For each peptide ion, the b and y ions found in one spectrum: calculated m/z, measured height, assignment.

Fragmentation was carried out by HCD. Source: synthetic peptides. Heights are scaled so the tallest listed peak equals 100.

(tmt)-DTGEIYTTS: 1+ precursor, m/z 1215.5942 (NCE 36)
632.309 : 100 (b4)
745.393 : 35 (b5)
345.197 : 23 (b1)
908.456 : 16 (b6)
503.266 : 15 (b3)
446.245 : 9 (b2)
1009.504 : 3 (b7)
207.098 : 1 (y2)
1110.552 : 1 (b8)

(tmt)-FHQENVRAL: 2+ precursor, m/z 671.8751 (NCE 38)
443.224 : 100 (b5++)
966.512 : 81 (y8)
377.239 : 77 (b1)
570.809 : 64 (b7++)
514.298 : 53 (b2)
829.453 : 51 (y7)
572.352 : 40 (y5)
885.442 : 32 (b5)
386.203 : 30 (b4++)
642.356 : 28 (b3)
492.759 : 26 (b6++)
701.394 : 26 (y6)
771.399 : 25 (b4)
483.759 : 23 (y8++)
984.510 : 15 (b6)
359.240 : 13 (y3)
606.328 : 9 (b8++)
458.309 : 8 (y4)

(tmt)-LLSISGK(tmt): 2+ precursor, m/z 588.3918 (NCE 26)
833.529 : 100 (y6)
343.254 : 91 (b1)
720.445 : 89 (y5)
520.329 : 76 (y3)
456.338 : 71 (b2)
543.370 : 41 (b3)
656.454 : 41 (b4)
633.413 : 31 (y4)
433.297 : 27 (y2)
376.276 : 18 (y1)
743.486 : 18 (b5)
800.508 : 7 (b6)

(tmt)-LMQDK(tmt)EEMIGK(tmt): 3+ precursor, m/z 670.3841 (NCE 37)
646.886 : 100 (y7++)
433.297 : 76 (y2)
717.380 : 76 (b4)
343.254 : 65 (b1)
666.865 : 56 (b7++)
376.276 : 54 (y1)
732.386 : 49 (b8++)
833.949 : 41 (y10++)
602.353 : 39 (b3)
677.422 : 37 (y4)
546.381 : 34 (y3)
806.464 : 27 (y5)
788.928 : 20 (b9++)
474.295 : 19 (b2)
768.429 : 18 (y9++)
935.507 : 18 (y6)
704.400 : 17 (y8++)
817.438 : 16 (b10++)
537.823 : 12 (b5++)
1463.764 : 8 (b8)
1332.723 : 7 (b7)